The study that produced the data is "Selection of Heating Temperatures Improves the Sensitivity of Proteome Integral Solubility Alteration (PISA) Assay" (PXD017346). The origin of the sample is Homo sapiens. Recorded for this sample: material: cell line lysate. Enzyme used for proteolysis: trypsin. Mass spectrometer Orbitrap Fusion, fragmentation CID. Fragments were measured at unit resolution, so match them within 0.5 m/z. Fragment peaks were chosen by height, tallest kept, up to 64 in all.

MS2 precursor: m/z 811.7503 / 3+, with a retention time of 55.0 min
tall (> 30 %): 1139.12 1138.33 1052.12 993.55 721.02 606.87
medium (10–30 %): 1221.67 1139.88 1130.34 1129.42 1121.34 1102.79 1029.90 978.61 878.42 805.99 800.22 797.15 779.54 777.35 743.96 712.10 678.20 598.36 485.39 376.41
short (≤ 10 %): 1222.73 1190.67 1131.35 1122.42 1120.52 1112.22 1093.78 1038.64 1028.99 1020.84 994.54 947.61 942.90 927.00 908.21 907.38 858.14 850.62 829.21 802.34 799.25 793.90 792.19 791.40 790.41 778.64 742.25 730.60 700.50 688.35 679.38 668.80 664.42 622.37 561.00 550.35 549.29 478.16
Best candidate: [TMT6plex]-TFAEVTDLDNEVNNMLK[TMT6plex] + a sodium ion in place of a proton (+21.982 Da) (site open)
Confidence: 0.90
Protein: Laminin subunit gamma-1 (LAMC1, P11047)
Interpreted peaks:
y1	376.41
y6	947.61
y8++	606.87
y9++	664.42
y10++	721.02
y11++	778.64
y12++	829.21
y14++	942.90
y15++	978.61
y16++	1052.12
b2	478.16
b3	549.29
b4	678.20
b5	777.35
b7	993.55
b9	1221.67
b11++	743.96
b13++	850.62
b14++	907.38
b16++	1029.90
b6 or y13++	878.42
parent-H2O+++	805.99
b4 13C	679.38
b7 13C	994.54
b9 13C	1222.73